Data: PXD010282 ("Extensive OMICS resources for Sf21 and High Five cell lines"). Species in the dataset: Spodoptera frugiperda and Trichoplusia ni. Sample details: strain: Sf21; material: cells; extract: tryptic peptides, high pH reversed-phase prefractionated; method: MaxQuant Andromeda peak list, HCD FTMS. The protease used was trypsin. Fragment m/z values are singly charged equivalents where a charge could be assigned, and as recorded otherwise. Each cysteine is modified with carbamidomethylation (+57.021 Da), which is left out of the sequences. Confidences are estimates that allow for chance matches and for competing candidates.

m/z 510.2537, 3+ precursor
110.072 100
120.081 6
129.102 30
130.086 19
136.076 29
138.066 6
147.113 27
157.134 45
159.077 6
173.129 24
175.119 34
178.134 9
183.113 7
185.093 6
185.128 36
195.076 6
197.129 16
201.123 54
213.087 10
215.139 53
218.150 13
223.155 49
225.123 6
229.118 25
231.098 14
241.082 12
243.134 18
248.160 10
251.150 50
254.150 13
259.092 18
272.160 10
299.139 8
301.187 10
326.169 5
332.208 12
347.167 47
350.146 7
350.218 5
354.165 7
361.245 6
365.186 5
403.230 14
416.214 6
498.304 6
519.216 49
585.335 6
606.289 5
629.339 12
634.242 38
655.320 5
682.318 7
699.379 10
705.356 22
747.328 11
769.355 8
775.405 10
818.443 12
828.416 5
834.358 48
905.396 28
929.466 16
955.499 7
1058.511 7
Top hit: VEELETENSHLTK
Estimated confidence: firm
Runners-up: none
Calculated monoisotopic mass: 1527.7417 Da; Neutral mass: 1527.739 Da; Order taken from the database: V1-E2, E3-L4
Interpreted peaks:
| m/z | ion |
|---|---|
| 110.072 | imm. H |
| 129.102 | y1-H2O |
| 130.086 | y1-NH3 |
| 147.113 | y1 |
| 201.123 | a2 |
| 229.118 | b2 |
| 248.160 | y2 |
| 361.245 | y3 |
| 498.304 | y4 |
| 585.335 | y5 |
| 699.379 | y6 |
| 828.416 | y7 |
| 929.466 | y8 |
| 1058.511 | y9 |